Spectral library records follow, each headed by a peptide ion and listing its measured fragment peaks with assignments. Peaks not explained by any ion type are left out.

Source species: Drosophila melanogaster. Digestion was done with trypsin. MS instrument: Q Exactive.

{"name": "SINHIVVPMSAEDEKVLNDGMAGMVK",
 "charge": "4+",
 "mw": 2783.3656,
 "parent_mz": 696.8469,
 "mz": [246.18,298.12,316.13,365.19,424.23,430.75,434.24,452.22,505.28,537.31,565.31,631.83,664.38,693.34,735.45,746.41,753.87,763.44,808.36,818.39,853.91,897.42,922.41,962.95,963.45,1011.46,1035.49,1134.56],
 "intensity": [1020,1541,855,927,933,1888,1490,1834,2263,877,4129,805,7482,2697,895,1127,1052,10000,2148,1701,1081,3618,3340,1578,2436,1596,4706,2866],
 "ion": ["y2","internal PMS-H2O","internal PMS","internal INH","a4","b8++","y4","b4","y5","a5","b5","y12++","b6","y7","a7","b7-NH3","y14++","b7","y8","y15++","y16++","y17++","y9","y18++","y18++ isotope","y19++","y10","y11"]}
Confidence: almost certain

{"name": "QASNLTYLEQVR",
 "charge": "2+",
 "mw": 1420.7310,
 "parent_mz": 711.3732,
 "mz": [101.07,136.08,172.11,175.12,182.09,183.08,200.10,202.08,269.12,383.17,384.15,402.25,497.24,531.29,598.28,644.37,702.37,807.43,908.48,1021.57,1135.61,1222.64,1293.67],
 "intensity": [1146,950,2670,2129,1482,442,2374,1529,419,416,1757,1600,2588,2329,461,3862,6165,6625,10000,2562,2019,5689,835],
 "ion": ["a1","imm(Y)","a2","y1","b2-H2O","b2-NH3","b2","internal SN","b3-H2O","b4-H2O","b4-NH3","y3","b5-NH3","y4","b6-NH3","y5","p-H2O++","y6","y7","y8","y9","y10","y11"]}
Confidence: almost certain

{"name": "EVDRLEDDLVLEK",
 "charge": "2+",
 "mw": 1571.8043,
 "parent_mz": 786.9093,
 "mz": [129.10,130.09,147.11,201.12,211.11,229.12,243.13,258.14,276.16,389.24,488.31,543.26,601.39,613.33,716.42,777.90,857.40,972.42,1085.51,1156.58,1184.58,1279.65,1297.66,1398.71,1426.71],
 "intensity": [5336,3129,7031,2000,551,932,765,3241,4586,5698,611,1153,758,611,835,2067,2634,7259,7730,3157,10000,777,6004,786,4529],
 "ion": ["y1-H2O","y1-NH3","y1","a2","b2-H2O","b2","internal LE","y2-H2O","y2","y3","y4","b9++","y5","b5","y6","p-H2O++","b7","b8","b9","a10","b10","b11-H2O","b11","a12","b12"]}
Confidence: almost certain

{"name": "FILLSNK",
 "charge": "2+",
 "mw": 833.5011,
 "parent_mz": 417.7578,
 "mz": [84.08,86.10,87.06,120.08,129.10,130.09,147.11,173.13,199.18,201.12,227.18,233.16,244.13,261.16,314.21,330.18,331.16,348.19,443.26,461.27,574.36,687.44],
 "intensity": [941,9351,153,9863,2341,363,826,370,1197,147,1203,10000,365,3188,314,172,428,3550,299,1990,4507,521],
 "ion": ["imm(K-NH3)","imm(L/I)","imm(N)","imm(F)","y1-H2O","y1-NH3","y1","internal LS-CO","internal IL-CO","internal LS","internal IL","a2","y2-NH3","b2","internal LLS","y3-H2O","y3-NH3","y3","y4-H2O","y4","b5","y6"]}
Confidence: almost certain